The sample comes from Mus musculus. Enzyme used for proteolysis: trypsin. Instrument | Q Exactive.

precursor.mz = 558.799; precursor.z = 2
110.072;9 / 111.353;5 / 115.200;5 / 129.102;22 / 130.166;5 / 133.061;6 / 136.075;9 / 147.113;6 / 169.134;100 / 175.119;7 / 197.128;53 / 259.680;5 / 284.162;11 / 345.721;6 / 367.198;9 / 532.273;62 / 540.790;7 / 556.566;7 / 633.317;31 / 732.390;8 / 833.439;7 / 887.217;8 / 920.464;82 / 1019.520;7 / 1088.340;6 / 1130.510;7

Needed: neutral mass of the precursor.
The expression (m/z − 1.00728) × 2 evaluates to 1115.583 Da.

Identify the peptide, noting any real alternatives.
PVSTVTPGSSGK
Reliability: near certain, 99%
Close rivals: none close

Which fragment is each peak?
y(1)-H2O+ 129.102, y(1)+ 147.113, a(2)+ 169.134, b(2)+ 197.128, b(3)+ 284.162, b(4)-H2O+ 367.198, y(6)+ 532.273, y(7)+ 633.317, y(8)+ 732.390, y(9)+ 833.439, y(10)+ 920.464, y(11)+ 1019.520

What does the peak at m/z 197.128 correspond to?
At m/z 197.128: b(2)+, corresponding to the first 2 residues (PV), charge 1+.

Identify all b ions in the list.
b2 and b3.

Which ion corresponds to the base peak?
m/z 169.134 = a(2)+; the first 2 residues (PV), charge 1+, minus CO.

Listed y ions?
y1, y6, y7, y8, y9, y10 and y11.